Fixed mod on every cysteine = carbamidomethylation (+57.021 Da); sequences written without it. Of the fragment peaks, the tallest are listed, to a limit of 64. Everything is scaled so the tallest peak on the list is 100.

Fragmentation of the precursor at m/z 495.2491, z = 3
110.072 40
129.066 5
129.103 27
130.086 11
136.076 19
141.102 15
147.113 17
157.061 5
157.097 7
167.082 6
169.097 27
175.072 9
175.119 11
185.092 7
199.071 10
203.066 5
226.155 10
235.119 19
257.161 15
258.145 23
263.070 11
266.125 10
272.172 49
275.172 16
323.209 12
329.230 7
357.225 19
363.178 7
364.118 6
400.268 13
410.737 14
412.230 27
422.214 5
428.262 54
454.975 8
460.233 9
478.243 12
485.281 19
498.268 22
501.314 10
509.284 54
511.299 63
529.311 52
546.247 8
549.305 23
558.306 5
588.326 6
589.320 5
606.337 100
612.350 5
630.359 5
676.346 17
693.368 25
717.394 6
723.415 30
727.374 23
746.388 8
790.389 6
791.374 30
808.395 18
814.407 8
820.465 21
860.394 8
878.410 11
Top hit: RSLATM[Oxidation]DSPPHQK
Conf.: 99%
Other candidates: n/a
Elemental formula: C61H102N20O21S; Calculated monoisotopic mass: 1482.7249 Da; Precursor error: +0.4 ppm; Explained intensity: 69%; Backbone bonds with an ion: 10 of 12; From protein: Mediator of DNA damage checkpoint protein 1 (MDC1, Q14676); Residues: 1813-1825; Observed mass: 1482.725 Da; Stretches of unproven order: R1-L3
Peak labels: 110.072 immonium H; 129.103 y1-18; 130.086 y1-17; 147.113 y1; 157.097 int(SP-28); 167.082 int(SP-18); 175.072 int(DS-28); 185.092 int(SP); 203.066 int(DS); 235.119 int(PH); 257.161 y2-18; 258.145 y2-17; 263.070 int(M[Oxidation]D); 266.125 int(HQ); 275.172 y2; 329.230 a3; 357.225 b3; 363.178 int(PHQ); 364.118 int(TM[Oxidation]D); 400.268 a4; 412.230 y3; 428.262 b4; 460.233 int(PPHQ); 501.314 a5; 509.284 y4; 511.299 b5-18; 529.311 b5; 606.337 y5; 612.350 b6-64; 676.346 b6; 693.368 y6; 727.374 b7-64; 790.389 y7-18; 791.374 b7; 808.395 y7; 814.407 b8-64; 860.394 b8-18; 878.410 b8
Likely interfering peptide: PAPPKPEPR, 2+, precursor 494.78. Ions: 169.097 b2; 175.119 y1; 272.172 y2; 498.268 y4; 717.394 b7; 723.415 y6; 820.465 y7

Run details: In terms of species, the sample is from Homo sapiens. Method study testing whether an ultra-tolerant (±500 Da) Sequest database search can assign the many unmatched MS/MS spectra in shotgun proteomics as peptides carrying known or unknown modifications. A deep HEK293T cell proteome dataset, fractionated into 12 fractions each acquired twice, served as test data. Recorded for this sample: strain: HEK293T; material: cells; method: Q Exactive, data-dependent MS/MS. The peptides result from digestion with trypsin. Fragmentation was carried out by HCD.